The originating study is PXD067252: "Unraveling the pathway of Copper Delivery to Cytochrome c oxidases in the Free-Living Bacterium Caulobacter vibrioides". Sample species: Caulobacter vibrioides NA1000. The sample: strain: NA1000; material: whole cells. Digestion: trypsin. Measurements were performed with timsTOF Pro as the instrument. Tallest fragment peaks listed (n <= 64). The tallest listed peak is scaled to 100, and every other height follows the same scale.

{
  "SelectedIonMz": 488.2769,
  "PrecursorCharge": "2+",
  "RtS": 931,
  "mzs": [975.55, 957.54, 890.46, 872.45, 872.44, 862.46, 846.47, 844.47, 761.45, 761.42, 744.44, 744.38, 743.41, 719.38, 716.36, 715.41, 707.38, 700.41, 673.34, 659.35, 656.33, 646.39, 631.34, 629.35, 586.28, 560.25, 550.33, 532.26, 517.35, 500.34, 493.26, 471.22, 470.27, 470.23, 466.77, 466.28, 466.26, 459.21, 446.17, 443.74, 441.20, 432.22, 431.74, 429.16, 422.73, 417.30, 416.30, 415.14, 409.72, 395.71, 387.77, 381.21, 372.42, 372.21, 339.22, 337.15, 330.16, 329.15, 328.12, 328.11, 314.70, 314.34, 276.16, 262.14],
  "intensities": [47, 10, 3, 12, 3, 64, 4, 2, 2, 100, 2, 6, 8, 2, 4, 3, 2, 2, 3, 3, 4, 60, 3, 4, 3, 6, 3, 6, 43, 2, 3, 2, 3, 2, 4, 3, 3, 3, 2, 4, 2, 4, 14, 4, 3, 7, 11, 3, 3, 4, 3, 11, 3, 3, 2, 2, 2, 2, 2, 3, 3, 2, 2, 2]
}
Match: LTDETLKR
Confidence in the match: very high, 99%
Calculated monoisotopic mass: 974.5397 Da | Precursor error: -0.4 ppm | Explained intensity: 71% | Bonds covered: 6 of 7 | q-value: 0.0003 | Species: Caulobacter vibrioides | Neutral mass: 974.539 Da
Fragment assignments:
  314.70 y5-H2O++
  330.16 b3
  381.21 y6++
  416.30 y3
  422.73 y7-H2O++
  431.74 y7++
  441.20 b4-H2O
  459.21 b4
  517.35 y4
  560.25 b5
  646.39 y5
  673.34 b6
  743.41 y6-H2O
  744.38 y6-NH3
  761.42 y6
  862.46 y7
  975.55 p